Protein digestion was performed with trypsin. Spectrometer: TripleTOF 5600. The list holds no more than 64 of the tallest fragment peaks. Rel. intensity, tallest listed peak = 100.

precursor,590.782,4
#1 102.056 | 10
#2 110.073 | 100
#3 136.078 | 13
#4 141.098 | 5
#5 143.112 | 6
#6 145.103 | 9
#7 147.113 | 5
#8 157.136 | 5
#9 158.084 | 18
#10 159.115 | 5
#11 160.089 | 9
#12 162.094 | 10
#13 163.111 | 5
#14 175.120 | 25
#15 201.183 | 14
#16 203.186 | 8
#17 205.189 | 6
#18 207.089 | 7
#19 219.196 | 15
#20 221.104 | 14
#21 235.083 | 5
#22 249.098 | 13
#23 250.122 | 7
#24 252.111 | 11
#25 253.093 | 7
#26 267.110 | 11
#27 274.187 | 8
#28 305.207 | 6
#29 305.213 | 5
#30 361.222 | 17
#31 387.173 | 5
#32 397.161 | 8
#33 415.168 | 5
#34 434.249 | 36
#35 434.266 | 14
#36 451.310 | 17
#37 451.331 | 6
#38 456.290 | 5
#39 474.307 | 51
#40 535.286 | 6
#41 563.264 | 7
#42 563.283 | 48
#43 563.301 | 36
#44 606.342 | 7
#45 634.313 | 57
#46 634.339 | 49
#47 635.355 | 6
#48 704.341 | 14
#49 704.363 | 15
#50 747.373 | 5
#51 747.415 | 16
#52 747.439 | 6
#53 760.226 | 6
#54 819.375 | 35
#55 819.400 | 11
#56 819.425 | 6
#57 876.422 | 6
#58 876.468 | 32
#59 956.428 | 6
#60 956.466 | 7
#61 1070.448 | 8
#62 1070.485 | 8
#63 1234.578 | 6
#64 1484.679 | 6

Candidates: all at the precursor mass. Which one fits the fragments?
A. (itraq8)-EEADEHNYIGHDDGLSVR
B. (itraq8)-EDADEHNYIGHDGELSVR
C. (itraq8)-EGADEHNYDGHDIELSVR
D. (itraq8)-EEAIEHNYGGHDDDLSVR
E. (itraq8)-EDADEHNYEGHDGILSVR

Choice D ((itraq8)-EEAIEHNYGGHDDDLSVR). b and y ions matched in the spectrum: 7 for A, 5 for B, 5 for C, 14 for D and 5 for E.

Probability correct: 99%
Peak labels: y1 = 175.12, y2 = 274.19, y3 = 361.22, y4 = 474.31, y6 = 704.36, y7 = 819.38, y8 = 956.43, y10 = 1070.49, y13 = 1484.68, b1 = 434.25, b2 = 563.30, b3 = 634.34, b4 = 747.42, b5 = 876.47, y4-H2O = 456.29, a3 = 606.34, int EH-H2O = 249.10, int HN = 252.11, int HD = 253.09, int EH = 267.11, E immonium = 102.06, H immonium = 110.07, Y immonium = 136.08, tag ion = 305.21